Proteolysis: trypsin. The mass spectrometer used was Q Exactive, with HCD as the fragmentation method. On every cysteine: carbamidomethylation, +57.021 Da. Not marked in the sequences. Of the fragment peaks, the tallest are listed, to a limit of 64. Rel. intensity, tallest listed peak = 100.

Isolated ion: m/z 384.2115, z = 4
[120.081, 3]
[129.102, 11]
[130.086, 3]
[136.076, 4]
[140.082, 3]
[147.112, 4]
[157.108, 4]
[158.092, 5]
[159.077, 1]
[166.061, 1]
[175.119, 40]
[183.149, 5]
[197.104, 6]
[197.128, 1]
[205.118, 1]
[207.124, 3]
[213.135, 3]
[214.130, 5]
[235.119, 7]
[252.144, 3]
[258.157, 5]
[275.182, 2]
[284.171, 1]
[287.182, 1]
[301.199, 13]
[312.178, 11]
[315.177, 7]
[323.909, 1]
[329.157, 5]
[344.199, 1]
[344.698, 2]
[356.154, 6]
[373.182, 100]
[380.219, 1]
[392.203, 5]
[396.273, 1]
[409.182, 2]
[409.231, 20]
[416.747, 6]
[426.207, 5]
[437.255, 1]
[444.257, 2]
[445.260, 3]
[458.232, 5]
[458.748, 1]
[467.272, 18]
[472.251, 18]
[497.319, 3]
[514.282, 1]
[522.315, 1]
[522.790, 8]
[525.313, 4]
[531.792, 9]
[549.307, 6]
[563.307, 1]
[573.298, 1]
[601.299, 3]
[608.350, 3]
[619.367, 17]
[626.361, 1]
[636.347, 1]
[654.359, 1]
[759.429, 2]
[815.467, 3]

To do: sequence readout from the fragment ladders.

Converting the precursor at m/z 384.2115 (4+) to neutral mass gives 1532.817 Da.

Starting from water plus a proton (19.018), the y series reads from the C-terminus:
y1 175.119: +156.101 = R
y2 312.178: +137.059 = H
y3 409.231: +97.053 = P
y4 522.315: +113.084 = L/I
y5 619.367: +97.052 = P
Last y ion to whole peptide (MH+): 914.46 = a gap (residues unknown)

b ions in order from the N-terminus, measured from a proton (1.007):
b2 258.157: +257.150 = a gap that could be E + K, or R + T
b3 373.182: +115.025 = D
b4 472.251: +99.069 = V
b5 601.299: +129.048 = E

Between the cleavages of b 601.299 and y 619.367, by the precursor mass: 314.17 = a gap that could be K + W

These steps get as far as (257.150 Da)DVE(314.17 Da)PLPHR, leaving the gaps open. Mass does not tell L from I, so L stands for either.

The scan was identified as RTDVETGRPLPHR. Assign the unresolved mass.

- RT: calculated 257.149, observed 257.150
- TGR: calculated 314.170, observed 314.17
Calculated mass 1532.817 Da; observed 1532.817 Da.

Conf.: 99%
Interpreted peaks:
157.108  y1-H2O
158.092  y1-NH3
159.077  internal TG
175.119  y1
205.118  y3++
207.124  y5+++
214.130  internal GR
235.119  internal PH
258.157  b2
312.178  y2
315.177  internal TGR
356.154  b3-NH3
373.182  b3
392.203  y3-NH3
409.231  y3
416.747  y7++
444.257  a4
458.232  b8++
467.272  y8++
472.251  b4
522.315  y4
522.790  y9-H2O++
531.792  y9++
563.307  b10++
573.298  a5
601.299  b5
619.367  y5
815.467  y7-NH3